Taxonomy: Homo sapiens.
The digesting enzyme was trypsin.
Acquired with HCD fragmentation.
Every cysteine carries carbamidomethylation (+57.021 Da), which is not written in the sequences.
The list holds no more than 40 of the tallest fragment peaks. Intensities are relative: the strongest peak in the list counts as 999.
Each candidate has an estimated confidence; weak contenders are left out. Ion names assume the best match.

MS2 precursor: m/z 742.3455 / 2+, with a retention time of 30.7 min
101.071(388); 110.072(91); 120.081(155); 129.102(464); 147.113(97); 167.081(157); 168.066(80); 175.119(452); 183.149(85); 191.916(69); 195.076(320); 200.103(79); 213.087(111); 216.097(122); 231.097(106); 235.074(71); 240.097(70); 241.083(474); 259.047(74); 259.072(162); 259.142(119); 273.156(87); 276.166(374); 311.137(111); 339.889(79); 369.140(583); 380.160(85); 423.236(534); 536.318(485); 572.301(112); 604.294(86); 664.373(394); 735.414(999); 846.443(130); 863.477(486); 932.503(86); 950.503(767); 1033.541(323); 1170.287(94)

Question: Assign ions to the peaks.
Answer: 175.119 [y1]; 276.166 [y2]; 423.236 [y3]; 536.318 [y4]; 664.373 [y5]; 735.414 [y6]; 863.477 [y7]; 950.503 [y8]; 259.142 [y2-17]; 846.443 [y7-17]; 1033.541 [y9-64]; 604.294 [y10-18(2+)]; 241.083 [b2-18]; 369.140 [b3-18]; 231.097 [a2]; 200.103 [internal-QA]; 216.097 [internal-SQ]; 235.074 [internal-M(ox)S]; 101.071 [imm Q]; 120.081 [imm F]

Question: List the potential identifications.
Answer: EEQM(ox)SQAQLFTR
Conf.: high

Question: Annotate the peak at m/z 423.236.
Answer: The peak at m/z 423.236 is y3: the last 3 residues (FTR), charge 1+.

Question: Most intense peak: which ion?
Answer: It is y6 at m/z 735.414: the last 6 residues (AQLFTR), charge 1+.

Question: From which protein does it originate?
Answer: Acyl-coenzyme A thioesterase THEM4 (THEM4, Q5T1C6), residues 102 to 113.